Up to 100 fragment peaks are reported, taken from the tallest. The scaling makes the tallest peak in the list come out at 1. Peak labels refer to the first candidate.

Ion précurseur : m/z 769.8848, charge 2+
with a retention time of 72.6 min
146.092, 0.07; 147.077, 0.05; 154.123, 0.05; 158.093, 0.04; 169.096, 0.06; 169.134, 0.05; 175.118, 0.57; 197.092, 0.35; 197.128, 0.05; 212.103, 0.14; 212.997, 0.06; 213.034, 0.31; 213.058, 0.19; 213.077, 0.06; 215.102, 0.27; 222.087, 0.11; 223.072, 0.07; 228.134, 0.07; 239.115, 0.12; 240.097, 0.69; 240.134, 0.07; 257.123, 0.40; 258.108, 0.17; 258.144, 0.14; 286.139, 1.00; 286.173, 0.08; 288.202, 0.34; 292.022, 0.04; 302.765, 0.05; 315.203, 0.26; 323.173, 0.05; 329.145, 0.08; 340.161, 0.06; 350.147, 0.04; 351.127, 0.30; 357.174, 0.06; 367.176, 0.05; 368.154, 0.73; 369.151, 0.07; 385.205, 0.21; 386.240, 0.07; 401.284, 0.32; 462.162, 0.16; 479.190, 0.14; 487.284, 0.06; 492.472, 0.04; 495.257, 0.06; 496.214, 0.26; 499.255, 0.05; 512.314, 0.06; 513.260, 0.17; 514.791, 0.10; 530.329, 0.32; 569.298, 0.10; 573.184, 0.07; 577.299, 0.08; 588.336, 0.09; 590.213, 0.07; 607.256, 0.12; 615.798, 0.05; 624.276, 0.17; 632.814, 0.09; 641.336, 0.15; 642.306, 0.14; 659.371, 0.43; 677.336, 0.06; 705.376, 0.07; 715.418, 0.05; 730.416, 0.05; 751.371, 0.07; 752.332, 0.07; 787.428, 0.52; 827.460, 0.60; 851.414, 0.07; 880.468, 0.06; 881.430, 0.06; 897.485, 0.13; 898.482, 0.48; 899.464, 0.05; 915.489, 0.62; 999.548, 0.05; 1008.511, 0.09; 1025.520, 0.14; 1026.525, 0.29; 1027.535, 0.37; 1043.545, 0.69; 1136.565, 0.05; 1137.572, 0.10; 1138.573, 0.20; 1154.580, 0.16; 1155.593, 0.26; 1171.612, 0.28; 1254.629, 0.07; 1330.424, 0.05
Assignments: 158.093 -> y1-NH3, 175.118 -> y1, 212.103 -> a2, 222.087 -> b2-H2O, 223.072 -> b2-NH3, 240.097 -> b2, 257.123 -> int QQ, 258.108 -> int QE, 288.202 -> y2, 340.161 -> a3, 350.147 -> b3-H2O, 351.127 -> b3-NH3, 368.154 -> b3, 401.284 -> y3, 479.190 -> b4-NH3, 496.214 -> b4, 512.314 -> y4-H2O, 530.329 -> y4, 577.299 -> y9-H2O^2+, 624.276 -> b5, 641.336 -> y10-H2O^2+, 659.371 -> y5, 752.332 -> b6, 787.428 -> y6, 897.485 -> y7-H2O, 915.489 -> y7, 1026.525 -> y8-NH3, 1027.535 -> y8-NH3 isotope, 1043.545 -> y8, 1154.580 -> y9-NH3, 1171.612 -> y9
Likeliest peptide: (pyro)-QQQQQQQEELLR, probability 0.99
Formula: C63H103N21O24
Matched intensity: 52%
Bonds covered: 10 of 11
From protein: Uncharacterized protein (CHLRE_06g300850v5, A0A2K3DQZ4)
Protein's organism: Chlamydomonas reinhardtii
Order not fixed by the main ion series: Q1-Q2

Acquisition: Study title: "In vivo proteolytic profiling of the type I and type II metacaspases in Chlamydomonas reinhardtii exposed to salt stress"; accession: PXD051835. The sample was prepared from Chlamydomonas reinhardtii. Cleavage enzyme: trypsin. Note that the data were acquired on Q Exactive HF with HCD fragmentation.